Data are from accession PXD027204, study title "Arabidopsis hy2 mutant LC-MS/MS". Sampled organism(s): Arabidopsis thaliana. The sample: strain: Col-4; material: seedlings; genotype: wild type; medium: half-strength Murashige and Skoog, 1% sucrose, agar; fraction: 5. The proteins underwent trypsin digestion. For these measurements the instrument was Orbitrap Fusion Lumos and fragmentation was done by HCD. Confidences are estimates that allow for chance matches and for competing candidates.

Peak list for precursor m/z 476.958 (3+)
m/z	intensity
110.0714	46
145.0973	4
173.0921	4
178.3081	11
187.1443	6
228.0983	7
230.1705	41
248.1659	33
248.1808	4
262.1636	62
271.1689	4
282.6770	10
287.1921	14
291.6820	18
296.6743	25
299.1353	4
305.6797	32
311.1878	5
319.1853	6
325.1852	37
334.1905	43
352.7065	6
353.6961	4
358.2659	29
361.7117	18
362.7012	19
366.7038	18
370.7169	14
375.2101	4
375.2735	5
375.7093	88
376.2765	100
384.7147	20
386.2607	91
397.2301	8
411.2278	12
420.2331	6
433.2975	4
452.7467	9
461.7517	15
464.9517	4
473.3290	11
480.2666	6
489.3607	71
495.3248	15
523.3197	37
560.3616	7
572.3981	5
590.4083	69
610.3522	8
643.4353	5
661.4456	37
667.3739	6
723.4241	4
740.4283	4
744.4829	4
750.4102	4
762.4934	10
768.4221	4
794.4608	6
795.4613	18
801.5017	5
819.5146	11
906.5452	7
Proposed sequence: [TMT6plex]-GVHSGTATLK[TMT6plex]
How sure: secure, 99%
Modifications: a TMT 6/10/11-plex tag on the N-terminus and a TMT 6/10/11-plex tag on K10
Chemical formula: C57[13C]8H111N15[15N]2O18
Intensity explained: 78%
Backbone bonds with an ion: 9 of 9
Stretches of unproven order: none
Fragment matches: 376.28 y1 | 489.36 y2 | 590.41 y3 | 661.45 y4 | 762.49 y5 | 819.51 y6 | 906.55 y7 | 287.19 b1 | 386.26 b2 | 523.32 b3 | 262.16 b3^2+ | 610.35 b4 | 305.68 b4^2+ | 667.37 b5 | 334.19 b5^2+ | 768.42 b6 | 384.71 b6^2+ | 420.23 b7^2+ | 572.40 y3-H2O | 643.44 y4-H2O | 744.48 y5-H2O | 801.50 y6-H2O | 296.67 b4-H2O^2+ | 325.19 b5-H2O^2+ | 750.41 b6-H2O | 375.71 b6-H2O^2+ | 411.23 b7-H2O^2+ | 461.75 b8-H2O^2+ | 358.27 a2 | 495.32 a3 | 740.43 a6 | 145.10 int. TA-CO | 173.09 int. TA | 110.07 Imm-H | 230.17 tag ion